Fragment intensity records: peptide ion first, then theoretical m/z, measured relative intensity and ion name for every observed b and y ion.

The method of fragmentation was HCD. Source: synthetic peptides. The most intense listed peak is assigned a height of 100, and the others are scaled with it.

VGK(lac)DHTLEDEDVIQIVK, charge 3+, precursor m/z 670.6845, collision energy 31
1410.638 11 [b12]
1311.570 20 [b11]
1300.699 9 [y11]
1196.543 3 [b10]
1058.573 55 [y9]
955.989 51 [y16²⁺]
952.473 19 [b8]
943.546 10 [y8]
827.420 10 [y14²⁺]
823.431 5 [b7]
814.503 100 [y7]
769.907 3 [y13²⁺]
710.347 5 [b6]
656.289 44 [b11²⁺]
609.299 8 [b5]
600.408 76 [y5]
534.254 26 [b9²⁺]
487.324 27 [y4]
476.740 5 [b8²⁺]
359.265 22 [y3]
355.677 14 [b6²⁺]
246.181 37 [y2]
157.097 15 [b2]
147.113 30 [y1]

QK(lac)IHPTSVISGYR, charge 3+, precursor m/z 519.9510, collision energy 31
979.521 14 [y9]
963.526 2 [b8]
882.468 10 [y8]
864.457 1 [b7]
781.420 22 [y7]
694.388 27 [y6]
676.378 1 [b5]
615.336 1 [y11²⁺]
595.320 58 [y5]
579.325 8 [b4]
490.264 20 [y9²⁺]
482.236 100 [y4]
442.266 3 [b3]
395.204 21 [y3]
391.214 1 [y7²⁺]
347.698 2 [y6²⁺]
338.182 1 [y2]
329.182 20 [b2]
175.119 63 [y1]

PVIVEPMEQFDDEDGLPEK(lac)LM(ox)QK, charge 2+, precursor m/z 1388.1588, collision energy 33
1605.731 7 [y13]
1490.704 7 [y12]
1246.635 6 [y10]
1131.608 15 [y9]
961.502 66 [y7]
735.407 14 [y5]
538.324 20 [b5]
535.291 14 [y4]
422.207 22 [y3]
409.281 27 [b4]
310.213 81 [b3]
197.128 100 [b2]

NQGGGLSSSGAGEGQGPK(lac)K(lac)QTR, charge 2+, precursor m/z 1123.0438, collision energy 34
1945.957 5 [y19]
1888.936 4 [y18]
1831.914 5 [y17]
1718.830 43 [y16]
1631.798 42 [y15]
1544.766 47 [y14]
1457.734 55 [y13]
1400.713 23 [y12]
1329.676 81 [y11]
1272.654 17 [y10]
1143.612 88 [y9]
1086.590 19 [y8]
958.532 100 [y7]
901.510 43 [y6]
804.457 6 [y5]
772.887 4 [y14²⁺]
614.289 4 [b7]
604.341 38 [y4]
527.257 10 [b6]
414.173 9 [b5]
404.225 43 [y3]
357.152 4 [b4]
300.130 16 [b3]
276.167 28 [y2]
243.109 34 [b2]
175.119 22 [y1]

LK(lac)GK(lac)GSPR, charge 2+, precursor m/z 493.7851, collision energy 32
873.479 14 [y7]
673.363 100 [y6]
628.366 1 [b5]
616.341 7 [y5]
571.345 1 [b4]
437.243 24 [y7²⁺]
416.225 19 [y4]
406.729 1 [b7²⁺]
371.229 5 [b3]
359.204 3 [y3]
337.185 1 [y6²⁺]
314.207 26 [b2]
308.674 1 [y5²⁺]
272.172 7 [y2]
175.119 8 [y1]

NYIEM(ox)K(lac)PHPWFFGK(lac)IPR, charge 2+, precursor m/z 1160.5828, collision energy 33
1453.774 91 [y11]
1356.721 13 [y10]
1219.662 100 [y9]
1022.030 8 [y15²⁺]
936.530 20 [y7]
789.462 10 [y6]
667.276 8 [b5]
642.393 11 [y5]
520.240 15 [b4]
391.198 26 [b3]
278.114 30 [b2]
272.172 19 [y2]
175.119 13 [y1]

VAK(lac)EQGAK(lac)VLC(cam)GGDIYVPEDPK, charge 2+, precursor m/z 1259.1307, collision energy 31
1462.688 2 [y13]
1189.573 5 [y11]
1168.657 1 [b10]
1137.552 2 [b20²⁺]
1055.573 8 [b9]
1015.517 1 [b18²⁺]
960.504 2 [y8]
956.505 17 [b8]
847.420 6 [y7]
756.389 5 [b7]
685.352 10 [b6]
684.356 9 [y6]
628.330 2 [b5]
595.290 1 [y11²⁺]
585.288 100 [y5]
500.271 17 [b4]
488.235 2 [y4]
371.229 12 [b3]
359.193 13 [y3]
244.166 54 [y2]
147.113 17 [y1]

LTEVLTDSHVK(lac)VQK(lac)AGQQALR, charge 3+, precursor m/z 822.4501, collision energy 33
1910.009 3 [y16]
1808.961 2 [y15]
1606.902 4 [y13]
1522.811 8 [b13]
1469.844 40 [y12]
1394.753 11 [b12]
1370.775 92 [y11]
1295.684 11 [b11]
1176.630 34 [y20²⁺]
1170.659 67 [y10]
1126.106 33 [y19²⁺]
1095.568 10 [b10]
1071.591 91 [y9]
1061.584 39 [y18²⁺]
1054.055 4 [b18²⁺]
1012.050 72 [y17²⁺]
996.500 5 [b9]
955.508 43 [y16²⁺]
943.532 63 [y8]
904.984 11 [y15²⁺]
847.471 32 [y14²⁺]
803.955 17 [y13²⁺]
743.416 100 [y7]
735.425 4 [y12²⁺]
672.379 94 [y6]
615.357 10 [y5]
556.334 2 [b5]
487.299 14 [y4]
443.250 28 [b4]
359.240 14 [y3]
344.182 38 [b3]
288.203 10 [y2]
215.139 38 [b2]
175.119 31 [y1]

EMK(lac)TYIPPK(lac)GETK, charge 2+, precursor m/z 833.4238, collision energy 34
1205.641 6 [y10]
1104.594 5 [y9]
941.530 10 [y8]
828.446 100 [y7]
731.393 11 [y6]
725.317 1 [b5]
634.341 3 [y5]
562.254 1 [b4]
461.206 9 [b3]
434.225 4 [y4]
414.727 1 [y7²⁺]
261.090 1 [b2]
248.160 2 [y2]
147.113 3 [y1]

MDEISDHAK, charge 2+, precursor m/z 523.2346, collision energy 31
914.421 28 [y8]
799.394 21 [y7]
670.352 23 [y6]
557.268 27 [y5]
489.201 2 [b4]
470.236 15 [y4]
457.714 10 [y8²⁺]
376.117 10 [b3]
355.209 15 [y3]
247.075 30 [b2]
218.150 11 [y2]
147.113 100 [y1]

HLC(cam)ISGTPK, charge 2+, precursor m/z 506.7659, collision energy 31
875.466 27 [y8]
866.419 1 [b8]
769.366 31 [b7]
762.381 60 [y7]
668.318 12 [b6]
611.297 3 [b5]
602.351 15 [y6]
524.265 18 [b4]
411.181 9 [b3]
402.235 10 [y4]
385.187 4 [b7²⁺]
251.150 82 [b2]
244.166 100 [y2]
147.113 30 [y1]

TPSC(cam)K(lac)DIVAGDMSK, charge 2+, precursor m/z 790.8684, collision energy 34
1135.566 9 [y10]
935.450 18 [y9]
820.423 18 [y8]
707.339 29 [y7]
608.271 59 [y6]
568.287 20 [y10²⁺]
537.234 30 [y5]
480.212 11 [y4]
365.185 28 [y3]
286.140 19 [b3]
234.145 46 [y2]
199.108 35 [b2]
147.113 100 [y1]

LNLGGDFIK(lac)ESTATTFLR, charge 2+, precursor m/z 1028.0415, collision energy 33
1714.865 30 [y15]
1657.843 13 [y14]
1600.822 11 [y13]
1485.795 32 [y12]
1338.726 40 [y11]
1225.642 100 [y10]
1025.526 81 [y9]
896.484 51 [y8]
809.452 14 [y7]
708.404 14 [y6]
637.367 10 [y5]
570.288 5 [b6]
536.319 7 [y4]
435.271 9 [y3]
341.218 13 [b3]
288.203 11 [y2]
228.134 66 [b2]
175.119 39 [y1]

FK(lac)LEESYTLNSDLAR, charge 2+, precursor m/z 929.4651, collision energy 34
1510.738 37 [y13]
1397.654 47 [y12]
1268.612 20 [y11]
1139.569 40 [y10]
1052.537 37 [y9]
675.342 18 [y6]
461.276 21 [b3]
348.192 53 [b2]
175.119 100 [y1]